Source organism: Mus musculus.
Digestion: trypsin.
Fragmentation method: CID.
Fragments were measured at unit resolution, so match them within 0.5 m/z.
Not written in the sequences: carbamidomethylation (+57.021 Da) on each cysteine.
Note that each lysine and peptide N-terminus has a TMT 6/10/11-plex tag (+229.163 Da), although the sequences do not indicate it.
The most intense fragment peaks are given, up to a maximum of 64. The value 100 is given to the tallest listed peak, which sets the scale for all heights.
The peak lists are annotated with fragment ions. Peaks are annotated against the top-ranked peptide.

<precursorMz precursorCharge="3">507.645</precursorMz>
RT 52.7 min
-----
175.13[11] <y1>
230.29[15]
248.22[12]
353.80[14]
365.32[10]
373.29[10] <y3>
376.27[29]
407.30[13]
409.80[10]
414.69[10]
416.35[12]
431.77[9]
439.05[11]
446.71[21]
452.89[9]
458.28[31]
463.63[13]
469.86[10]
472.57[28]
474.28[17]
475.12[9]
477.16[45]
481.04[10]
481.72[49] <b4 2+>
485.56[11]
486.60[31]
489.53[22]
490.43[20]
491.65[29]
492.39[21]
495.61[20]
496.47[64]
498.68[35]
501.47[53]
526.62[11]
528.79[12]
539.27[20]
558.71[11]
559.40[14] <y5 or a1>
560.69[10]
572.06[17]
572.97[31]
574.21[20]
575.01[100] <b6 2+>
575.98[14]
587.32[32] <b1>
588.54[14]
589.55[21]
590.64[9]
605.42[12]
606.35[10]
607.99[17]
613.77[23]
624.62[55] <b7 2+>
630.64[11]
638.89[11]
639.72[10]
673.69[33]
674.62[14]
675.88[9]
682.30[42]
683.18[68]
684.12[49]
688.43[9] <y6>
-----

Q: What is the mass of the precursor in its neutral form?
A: Neutral mass: 1519.913 Da; formula: (m/z − 1.00728) × 3.

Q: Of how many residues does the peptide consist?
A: Peptide length = 9 residues.

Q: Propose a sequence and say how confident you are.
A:
  KFVEGEVVR [95%]

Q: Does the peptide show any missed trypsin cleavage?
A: Missed cleavages: 1; C-terminal to K1.

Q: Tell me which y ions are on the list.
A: y1, y3 and y6.

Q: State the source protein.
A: Delta(14)-sterol reductase LBR (Lbr, Q3U9G9), residues 5 to 13.

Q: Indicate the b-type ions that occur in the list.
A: b1, b4, b6 and b7.